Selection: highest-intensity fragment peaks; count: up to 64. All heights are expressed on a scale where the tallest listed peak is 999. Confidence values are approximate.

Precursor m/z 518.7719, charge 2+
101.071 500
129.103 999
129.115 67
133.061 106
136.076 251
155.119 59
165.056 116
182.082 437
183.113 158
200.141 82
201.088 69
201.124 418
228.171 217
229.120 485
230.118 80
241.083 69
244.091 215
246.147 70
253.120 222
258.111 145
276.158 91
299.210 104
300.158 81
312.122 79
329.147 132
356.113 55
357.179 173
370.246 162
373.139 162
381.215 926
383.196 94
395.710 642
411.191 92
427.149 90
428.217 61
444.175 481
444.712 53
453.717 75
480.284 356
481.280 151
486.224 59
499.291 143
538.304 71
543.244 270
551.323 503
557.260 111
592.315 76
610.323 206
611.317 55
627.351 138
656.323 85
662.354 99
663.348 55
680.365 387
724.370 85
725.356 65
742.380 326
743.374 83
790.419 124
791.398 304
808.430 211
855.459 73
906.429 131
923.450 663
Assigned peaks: 182.082 (y1) | 253.120 (y2) | 381.215 (y3) | 480.284 (y4) | 551.323 (y5) | 680.365 (y6) | 808.430 (y7) | 923.450 (y8) | 229.120 (b2) | 357.179 (b3) | 486.224 (b4) | 557.260 (b5) | 656.323 (b6) | 855.459 (b8) | 662.354 (y6-H2O) | 790.419 (y7-H2O) | 791.398 (y7-NH3) | 395.710 (y7-H2O 2+) | 906.429 (y8-NH3) | 453.717 (y8-NH3 2+) | 201.124 (a2) | 200.141 (internal-KA) | 201.088 (internal-EA) | 228.171 (internal-VK) | 258.111 (internal-QE) | 299.210 (internal-AVK) | 300.158 (internal-EAV) | 329.147 (internal-QEA) | 370.246 (internal-AVKA) | 373.139 (internal-DQE) | 428.217 (internal-QEAV) | 444.175 (internal-DQEA) | 101.071 (imm Q) | 136.076 (imm Y)
Sequence: IDQEAVKAY (high)
Elemental formula: C46H73N11O16
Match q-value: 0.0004
Observed mass: 1035.529 Da
Termini: one end was not made by the enzyme
Order not shown by the fragments: none

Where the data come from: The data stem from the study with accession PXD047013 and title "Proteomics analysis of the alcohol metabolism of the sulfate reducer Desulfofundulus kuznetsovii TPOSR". In terms of species, the sample is from Desulfofundulus sp. TPOSR. Cell pellets sonicated in Tris-HCl, reduced (DTT), denatured (urea), alkylated (acrylamide), protein aggregation capture on magnetic beads, trypsin digestion, C8 cleanup; nanoLC C18 50 min gradient, Orbitrap Exploris 480 MS/MS, label-free quantification. Sample details: strain: TPOSR (DSM 110707); genome: GCF_011393055.1; material: cells; time: mid-exponential phase. Proteolysis was carried out with trypsin. Fragment spectra were generated by HCD and measured on Orbitrap Exploris 480.